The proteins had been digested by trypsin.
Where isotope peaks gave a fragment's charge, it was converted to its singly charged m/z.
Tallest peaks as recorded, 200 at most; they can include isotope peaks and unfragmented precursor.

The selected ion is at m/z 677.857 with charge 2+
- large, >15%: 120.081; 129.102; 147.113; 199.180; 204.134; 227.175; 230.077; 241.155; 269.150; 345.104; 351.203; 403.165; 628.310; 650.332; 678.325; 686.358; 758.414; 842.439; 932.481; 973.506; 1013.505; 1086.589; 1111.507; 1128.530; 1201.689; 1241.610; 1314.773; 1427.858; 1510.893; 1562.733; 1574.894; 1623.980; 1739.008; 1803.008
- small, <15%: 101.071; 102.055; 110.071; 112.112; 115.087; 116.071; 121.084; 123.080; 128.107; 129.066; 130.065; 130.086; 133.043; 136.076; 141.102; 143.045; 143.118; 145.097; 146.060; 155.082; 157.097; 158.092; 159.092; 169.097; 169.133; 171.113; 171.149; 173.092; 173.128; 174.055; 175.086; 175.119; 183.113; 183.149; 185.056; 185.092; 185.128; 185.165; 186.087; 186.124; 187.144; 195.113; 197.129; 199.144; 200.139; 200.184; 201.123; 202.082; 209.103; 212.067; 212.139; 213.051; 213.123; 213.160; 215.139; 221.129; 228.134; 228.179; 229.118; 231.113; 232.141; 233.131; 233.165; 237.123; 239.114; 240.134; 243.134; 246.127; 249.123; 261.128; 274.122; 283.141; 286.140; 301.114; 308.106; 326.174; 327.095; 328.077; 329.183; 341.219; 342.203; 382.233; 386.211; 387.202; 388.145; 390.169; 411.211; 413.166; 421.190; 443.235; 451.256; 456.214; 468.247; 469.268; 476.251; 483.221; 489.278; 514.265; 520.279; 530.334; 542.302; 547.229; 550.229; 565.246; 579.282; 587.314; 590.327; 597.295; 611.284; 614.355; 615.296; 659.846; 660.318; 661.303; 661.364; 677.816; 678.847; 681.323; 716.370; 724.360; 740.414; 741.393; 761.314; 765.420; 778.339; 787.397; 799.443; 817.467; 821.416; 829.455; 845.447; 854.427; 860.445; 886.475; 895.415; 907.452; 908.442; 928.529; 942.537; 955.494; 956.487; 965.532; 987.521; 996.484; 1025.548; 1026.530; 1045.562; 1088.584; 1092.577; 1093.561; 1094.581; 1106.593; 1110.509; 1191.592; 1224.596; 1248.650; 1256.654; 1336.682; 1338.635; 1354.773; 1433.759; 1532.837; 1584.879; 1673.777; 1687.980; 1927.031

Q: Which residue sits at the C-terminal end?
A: It is lysine (K).

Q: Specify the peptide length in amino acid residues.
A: Residue count: 12.

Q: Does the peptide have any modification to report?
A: None.

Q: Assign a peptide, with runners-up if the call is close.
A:
* LLDGNTLNYFGK: probable

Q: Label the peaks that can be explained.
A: 147.113 y1, 204.134 y2, 351.203 y3, 514.265 y4, 628.310 y5, 741.393 y6, 842.439 y7, 956.487 y8, 1013.505 y9, 1128.530 y10, 1241.610 y11, 227.175 b2, 342.203 b3, 129.102 y1-H2O, 130.086 y1-NH3, 186.124 y2-H2O, 611.284 y5-NH3, 724.360 y6-NH3, 996.484 y9-NH3, 1111.507 y10-NH3, 1224.596 y11-NH3, 199.180 a2, 286.140 internal LDG, 329.183 internal NTL, 388.145 internal DGNT, 120.081 immonium F, 136.076 immonium Y, 121.084 immonium F isotope, 200.184 a2 isotope, 228.179 b2 isotope

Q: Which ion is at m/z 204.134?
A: For m/z 204.134, the assignment is y2: the last 2 residues (GK), charge 1+.

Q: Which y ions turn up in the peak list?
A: y1, y2, y3, y4, y5, y6, y7, y8, y9, y10 and y11.